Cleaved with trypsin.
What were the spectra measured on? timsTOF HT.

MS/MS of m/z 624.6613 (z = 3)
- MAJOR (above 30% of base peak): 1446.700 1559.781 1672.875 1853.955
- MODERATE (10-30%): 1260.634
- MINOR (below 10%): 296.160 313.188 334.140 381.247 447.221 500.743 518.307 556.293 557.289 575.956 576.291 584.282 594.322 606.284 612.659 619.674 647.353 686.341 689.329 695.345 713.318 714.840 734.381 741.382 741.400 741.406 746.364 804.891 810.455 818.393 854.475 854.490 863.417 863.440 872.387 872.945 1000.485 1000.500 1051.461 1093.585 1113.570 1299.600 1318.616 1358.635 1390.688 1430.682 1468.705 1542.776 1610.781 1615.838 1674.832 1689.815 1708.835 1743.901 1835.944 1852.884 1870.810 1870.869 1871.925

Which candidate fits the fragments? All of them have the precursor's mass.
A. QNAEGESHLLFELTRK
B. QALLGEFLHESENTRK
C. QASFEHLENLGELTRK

Which one? B, QALLGEFLHESENTRK. b and y ions matched in the spectrum: 3 for A, 17 for B and 4 for C.

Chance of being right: 0.99
Assigned peaks: 518.307 y4, 647.353 y5, 734.381 y6, 863.417 y7, 1000.485 y8, 500.743 y8^2+, 1113.570 y9, 557.289 y9^2+, 1260.634 y10, 695.345 y11^2+, 1446.700 y12, 1559.781 y13, 1672.875 y14, 1743.901 y15, 313.188 b3, 1468.705 b13, 863.440 b15^2+, 686.341 y11-H2O^2+, 714.840 y12-H2O^2+, 1542.776 y13-NH3, 296.160 b3-NH3, 594.322 b6-H2O, 741.400 b7-H2O, 854.475 b8-H2O, 1708.835 b15-NH3, 334.140 int GEF